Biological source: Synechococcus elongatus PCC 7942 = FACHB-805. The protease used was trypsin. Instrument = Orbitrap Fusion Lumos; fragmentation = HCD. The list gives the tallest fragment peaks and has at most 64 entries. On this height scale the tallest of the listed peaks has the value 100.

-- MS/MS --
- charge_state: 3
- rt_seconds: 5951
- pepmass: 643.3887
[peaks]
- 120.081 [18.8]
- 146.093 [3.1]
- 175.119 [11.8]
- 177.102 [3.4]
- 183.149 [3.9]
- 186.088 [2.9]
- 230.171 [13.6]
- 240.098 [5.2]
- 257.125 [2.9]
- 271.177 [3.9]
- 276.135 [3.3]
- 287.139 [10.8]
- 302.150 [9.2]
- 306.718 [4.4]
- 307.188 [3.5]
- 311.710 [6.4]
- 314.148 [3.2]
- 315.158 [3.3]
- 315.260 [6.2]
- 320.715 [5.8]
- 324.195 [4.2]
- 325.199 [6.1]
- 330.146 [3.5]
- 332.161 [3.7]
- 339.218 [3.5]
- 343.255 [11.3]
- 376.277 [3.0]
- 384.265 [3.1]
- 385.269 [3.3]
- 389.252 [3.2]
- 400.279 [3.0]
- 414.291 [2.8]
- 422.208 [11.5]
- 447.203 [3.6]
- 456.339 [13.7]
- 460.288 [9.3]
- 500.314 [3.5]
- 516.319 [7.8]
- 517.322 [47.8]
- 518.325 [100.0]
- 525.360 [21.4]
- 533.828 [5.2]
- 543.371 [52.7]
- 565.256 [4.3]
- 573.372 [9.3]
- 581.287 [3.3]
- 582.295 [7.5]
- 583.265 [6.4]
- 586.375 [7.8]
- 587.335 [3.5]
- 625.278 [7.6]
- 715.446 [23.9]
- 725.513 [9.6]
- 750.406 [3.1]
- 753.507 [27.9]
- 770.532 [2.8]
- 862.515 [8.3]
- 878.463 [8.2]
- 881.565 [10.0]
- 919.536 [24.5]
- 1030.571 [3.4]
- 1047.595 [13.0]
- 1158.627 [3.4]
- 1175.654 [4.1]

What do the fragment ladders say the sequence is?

The precursor m/z of 643.3887 at charge 3+ translates to a neutral mass of 1927.144 Da.

From a start of water plus a proton (19.018), the y ions read from the C-terminal end:
y1 175.119: +156.101 = R
y3 389.252: +214.133 = a gap, perhaps L/I + T
y4 460.288: +71.036 = A
y5 573.372: +113.084 = L/I
y7 715.446: +142.074 = a mass that would fit A + A
y8 862.515: +147.069 = F
y9 919.536: +57.021 = G
y10 1047.595: +128.059 = Q
y11 1175.654: +128.059 = Q
What is left from the last y ion to MH+: 752.50 = a gap of unknown composition

b series, read from the N-terminus, beginning at a proton (1.007):
b1 343.255: +342.248 = L/I with the terminal +229.16
b2 456.339: +113.084 = L/I
b3 543.371: +87.032 = S
b5 753.507: +210.136 = a gap, perhaps L/I + P
b6 881.565: +128.058 = Q

Sequence with mass gaps: (tmt)-LLS(210.136 Da)QQGF(142.074 Da)LA(214.133 Da)R. Any L could be I.

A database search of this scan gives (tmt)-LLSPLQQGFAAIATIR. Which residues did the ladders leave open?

210.136 = PL (calculated 210.137)
142.074 = AA (calculated 142.074)
214.133 = TI (calculated 214.132)
Whole peptide: calculated 1927.146 Da, measured 1927.144.

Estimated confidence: 99%
Annotation: {"120.08": "F immonium", "175.12": "y1", "186.09": "internal QG", "230.17": "intact tag", "257.13": "internal QQ", "271.18": "y2-17", "276.14": "internal GFA", "314.15": "internal QQG", "315.26": "a1", "343.26": "b1", "389.25": "y3", "456.34": "b2", "460.29": "y4", "525.36": "b3-18", "543.37": "b3", "573.37": "y5", "715.45": "y7", "725.51": "a5", "753.51": "b5", "862.52": "y8", "881.57": "b6", "919.54": "y9", "1030.57": "y10-17", "1047.60": "y10", "1158.63": "y11-17", "1175.65": "y11"}